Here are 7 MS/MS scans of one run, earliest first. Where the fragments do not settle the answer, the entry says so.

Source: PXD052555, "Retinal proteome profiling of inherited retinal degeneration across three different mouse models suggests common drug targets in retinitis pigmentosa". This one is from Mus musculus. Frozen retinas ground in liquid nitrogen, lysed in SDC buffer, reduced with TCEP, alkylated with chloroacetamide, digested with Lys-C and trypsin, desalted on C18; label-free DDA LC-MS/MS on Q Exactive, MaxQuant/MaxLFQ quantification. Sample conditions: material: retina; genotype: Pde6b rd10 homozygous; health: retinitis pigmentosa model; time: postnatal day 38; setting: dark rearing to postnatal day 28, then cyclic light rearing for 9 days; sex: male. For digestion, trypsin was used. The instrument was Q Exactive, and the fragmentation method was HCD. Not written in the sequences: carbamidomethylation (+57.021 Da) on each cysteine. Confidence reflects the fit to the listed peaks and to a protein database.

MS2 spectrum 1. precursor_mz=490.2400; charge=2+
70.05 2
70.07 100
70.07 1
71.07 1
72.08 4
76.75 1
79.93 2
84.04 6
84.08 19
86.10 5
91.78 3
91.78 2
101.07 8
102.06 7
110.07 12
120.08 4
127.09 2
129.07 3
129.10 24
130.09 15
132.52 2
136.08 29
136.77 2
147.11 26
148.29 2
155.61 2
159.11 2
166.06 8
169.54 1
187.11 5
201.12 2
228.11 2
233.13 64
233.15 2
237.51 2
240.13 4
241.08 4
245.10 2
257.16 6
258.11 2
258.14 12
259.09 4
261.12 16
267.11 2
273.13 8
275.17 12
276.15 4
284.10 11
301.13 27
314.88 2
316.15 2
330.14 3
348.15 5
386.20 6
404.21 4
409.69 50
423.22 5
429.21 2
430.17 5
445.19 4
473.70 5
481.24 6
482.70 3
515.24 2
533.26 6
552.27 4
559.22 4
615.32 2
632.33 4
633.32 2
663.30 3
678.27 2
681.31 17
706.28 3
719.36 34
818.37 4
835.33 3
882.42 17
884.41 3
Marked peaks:
- y1, 147.11
- y2, 275.17
- y3, 404.21
- y4, 533.26
- y5, 632.33
- y6, 719.36
- y7, 882.42
- b2, 261.12
- b3, 348.15
- y1-H2O, 129.10
- y1-NH3, 130.09
- y2-H2O, 257.16
- y2-NH3, 258.14
- y3-H2O, 386.20
- y4-H2O, 515.24
- b3-H2O, 330.14
- b4-H2O, 429.21
- a2, 233.13
- prec-H2O(2+), 481.24
- internal SV-CO, 159.11
- internal SV, 187.11
- internal EE-H2O, 241.08
- internal EQ, 258.11
- internal EE, 259.09
- internal SVE, 316.15
- internal SVEE, 445.19
- P immonium, 70.07
- V immonium, 72.08
- E-H2O immonium, 84.04
- K-NH3 immonium, 84.08
- Q immonium, 101.07
- E immonium, 102.06
- Y immonium, 136.08
First choice: PYSVEEQK
How sure: 99%
Precursor error: -0.4 ppm
Species: Mus musculus
Residues whose order the peaks leave open: none

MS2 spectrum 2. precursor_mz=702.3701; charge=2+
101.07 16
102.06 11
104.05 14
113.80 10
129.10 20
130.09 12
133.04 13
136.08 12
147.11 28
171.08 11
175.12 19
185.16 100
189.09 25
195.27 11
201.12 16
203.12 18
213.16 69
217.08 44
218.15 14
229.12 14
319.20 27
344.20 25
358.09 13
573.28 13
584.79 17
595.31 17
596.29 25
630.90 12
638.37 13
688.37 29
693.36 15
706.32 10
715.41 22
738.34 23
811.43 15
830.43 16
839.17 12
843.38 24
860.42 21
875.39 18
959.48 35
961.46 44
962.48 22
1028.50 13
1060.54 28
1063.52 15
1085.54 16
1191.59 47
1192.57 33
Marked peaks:
- y1, 147.11
- y2, 218.15
- y3, 319.20
- y8, 860.42
- y9, 961.46
- y10, 1060.54
- y11, 1191.59
- y11(2+), 596.29
- b2, 213.16
- b3, 344.20
- b7, 738.34
- b8, 875.39
- b10, 1085.54
- y1-H2O, 129.10
- y1-NH3, 130.09
- y2-NH3, 201.12
- b11-H2O(2+), 584.79
- a2, 185.16
- prec-H2O(2+), 693.36
- M immonium, 104.05
First choice: VIMVTGDHPITAK with a sodium ion in place of a proton (+21.982 Da); the site is not settled
How sure: 90%

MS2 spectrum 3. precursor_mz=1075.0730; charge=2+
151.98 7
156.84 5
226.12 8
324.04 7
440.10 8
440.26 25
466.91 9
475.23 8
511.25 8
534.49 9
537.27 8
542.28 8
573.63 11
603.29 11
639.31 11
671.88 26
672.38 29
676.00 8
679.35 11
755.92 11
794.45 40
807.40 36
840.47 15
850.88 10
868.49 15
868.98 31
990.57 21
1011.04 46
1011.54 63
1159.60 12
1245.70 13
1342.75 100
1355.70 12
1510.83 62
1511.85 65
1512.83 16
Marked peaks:
- y4, 440.26
- y8, 794.45
- y10, 990.57
- y13, 1245.70
- y14, 1342.75
- y14(2+), 671.88
- y16, 1510.83
- y16(2+), 755.92
- y19(2+), 868.49
- y22(2+), 1011.04
- b3, 226.12
- b8, 639.31
- b10, 807.40
- b16, 1355.70
- internal PSTGPA, 511.25
- y14(2+)+i, 672.38
- y22(2+)+i, 1011.54
- y16+i, 1511.85
First choice: GAPSTGPAPAPGPTPVPASVPRPA
How sure: 90%
Precursor error: -0.6 ppm
Residues whose order the peaks leave open: G1-A2, S4-T5, G6-A8, P9-A10, G12-T14, P15-V16, P17-V20, P21-A24

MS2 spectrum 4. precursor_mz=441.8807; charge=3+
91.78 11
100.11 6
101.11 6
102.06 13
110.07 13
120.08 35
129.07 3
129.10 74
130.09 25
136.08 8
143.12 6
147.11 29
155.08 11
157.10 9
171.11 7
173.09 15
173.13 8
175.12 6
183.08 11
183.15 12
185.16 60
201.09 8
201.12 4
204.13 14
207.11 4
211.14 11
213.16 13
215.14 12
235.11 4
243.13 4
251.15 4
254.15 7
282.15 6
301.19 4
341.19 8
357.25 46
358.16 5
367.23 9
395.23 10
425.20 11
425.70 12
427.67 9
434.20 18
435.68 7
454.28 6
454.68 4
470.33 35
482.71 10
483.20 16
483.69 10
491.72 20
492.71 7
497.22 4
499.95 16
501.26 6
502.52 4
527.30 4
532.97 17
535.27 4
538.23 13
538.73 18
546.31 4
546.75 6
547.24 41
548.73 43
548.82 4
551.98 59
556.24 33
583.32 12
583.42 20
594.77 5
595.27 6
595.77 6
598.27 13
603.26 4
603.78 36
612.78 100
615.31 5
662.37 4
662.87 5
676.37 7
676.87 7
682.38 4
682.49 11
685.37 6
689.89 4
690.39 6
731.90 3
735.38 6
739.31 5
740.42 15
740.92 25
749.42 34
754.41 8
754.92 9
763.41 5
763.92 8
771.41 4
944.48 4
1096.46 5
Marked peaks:
- y1, 147.11
- y2, 204.13
- y3, 341.19
- y4, 454.28
- y5, 583.32
- y6, 682.38
- y8(2+), 491.72
- y9(2+), 556.24
- y10(2+), 612.78
- b2, 213.16
- y1-H2O, 129.10
- y1-NH3, 130.09
- y8-H2O(2+), 482.71
- y9-H2O(2+), 547.24
- y10-H2O(2+), 603.78
- a2, 185.16
- K immonium, 101.11
- E immonium, 102.06
- H immonium, 110.07
- F immonium, 120.08
First choice: VLEDFVEIHGK and a calcium ion in place of two protons (+37.947 Da), position not fixed by the fragments
How sure: 90%
Species: Mus musculus

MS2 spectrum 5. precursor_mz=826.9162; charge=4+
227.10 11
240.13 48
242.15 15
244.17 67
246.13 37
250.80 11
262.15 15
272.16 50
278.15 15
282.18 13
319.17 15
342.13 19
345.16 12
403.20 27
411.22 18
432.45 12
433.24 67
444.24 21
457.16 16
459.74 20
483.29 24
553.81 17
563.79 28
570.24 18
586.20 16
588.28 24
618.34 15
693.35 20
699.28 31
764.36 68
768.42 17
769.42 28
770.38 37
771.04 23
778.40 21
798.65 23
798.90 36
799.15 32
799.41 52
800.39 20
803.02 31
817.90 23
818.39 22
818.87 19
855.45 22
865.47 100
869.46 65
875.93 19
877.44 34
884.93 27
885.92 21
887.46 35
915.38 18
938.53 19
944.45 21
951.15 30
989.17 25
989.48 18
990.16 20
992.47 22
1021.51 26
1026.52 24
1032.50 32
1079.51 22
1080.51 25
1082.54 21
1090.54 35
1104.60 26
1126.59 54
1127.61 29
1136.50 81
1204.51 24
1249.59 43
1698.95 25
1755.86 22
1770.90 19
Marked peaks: no ion series assigned
First choice: unidentified

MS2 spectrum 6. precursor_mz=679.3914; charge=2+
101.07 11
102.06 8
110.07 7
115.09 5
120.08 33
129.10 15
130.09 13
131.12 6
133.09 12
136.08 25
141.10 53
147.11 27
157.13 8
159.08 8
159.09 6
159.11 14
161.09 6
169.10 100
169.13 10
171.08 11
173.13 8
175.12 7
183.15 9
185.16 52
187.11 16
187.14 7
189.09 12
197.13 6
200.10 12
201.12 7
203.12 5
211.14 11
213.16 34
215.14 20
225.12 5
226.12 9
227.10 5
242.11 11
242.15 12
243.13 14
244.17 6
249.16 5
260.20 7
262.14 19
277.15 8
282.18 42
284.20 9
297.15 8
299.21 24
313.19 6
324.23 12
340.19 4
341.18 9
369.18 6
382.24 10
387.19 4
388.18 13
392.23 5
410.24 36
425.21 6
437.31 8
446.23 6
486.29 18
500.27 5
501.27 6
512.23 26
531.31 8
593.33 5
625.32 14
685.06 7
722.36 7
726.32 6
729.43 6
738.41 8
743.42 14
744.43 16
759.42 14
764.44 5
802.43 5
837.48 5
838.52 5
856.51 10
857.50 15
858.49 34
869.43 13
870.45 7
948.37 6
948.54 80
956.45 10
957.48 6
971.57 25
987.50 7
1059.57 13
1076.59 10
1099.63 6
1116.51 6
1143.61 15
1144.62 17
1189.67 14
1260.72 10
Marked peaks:
- y1, 147.11
- y2, 262.14
- y3, 425.21
- y4, 512.23
- y5, 625.32
- y6, 738.41
- y8, 948.54
- y9, 1076.59
- y10, 1189.67
- y11, 1260.72
- b2, 169.10
- b3, 282.18
- b4, 410.24
- y1-H2O, 129.10
- y1-NH3, 130.09
- y9-NH3, 1059.57
- b4-H2O, 392.23
- a2, 141.10
- a4, 382.24
- internal ALQ, 313.19
- internal PLL, 324.23
- internal PLLI, 437.31
- Q immonium, 101.07
- Y immonium, 136.08
First choice: PALQPLLISYDK
How sure: 99%
Precursor error: +2.2 ppm
Residues whose order the peaks leave open: P5-L6

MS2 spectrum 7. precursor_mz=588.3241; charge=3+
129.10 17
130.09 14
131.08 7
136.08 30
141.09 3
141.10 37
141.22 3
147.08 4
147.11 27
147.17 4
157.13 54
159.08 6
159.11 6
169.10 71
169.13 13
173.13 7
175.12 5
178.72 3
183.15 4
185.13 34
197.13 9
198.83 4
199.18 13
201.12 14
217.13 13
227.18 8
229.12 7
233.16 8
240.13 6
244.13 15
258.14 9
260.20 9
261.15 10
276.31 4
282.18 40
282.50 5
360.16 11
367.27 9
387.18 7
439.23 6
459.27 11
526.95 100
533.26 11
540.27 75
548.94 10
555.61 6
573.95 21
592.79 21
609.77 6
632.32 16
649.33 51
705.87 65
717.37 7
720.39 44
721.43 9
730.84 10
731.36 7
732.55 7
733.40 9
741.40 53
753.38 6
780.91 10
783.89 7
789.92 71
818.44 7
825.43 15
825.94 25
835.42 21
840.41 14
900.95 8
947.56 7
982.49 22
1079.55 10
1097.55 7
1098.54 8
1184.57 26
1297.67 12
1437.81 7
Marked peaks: no ion series assigned
First choice: not identified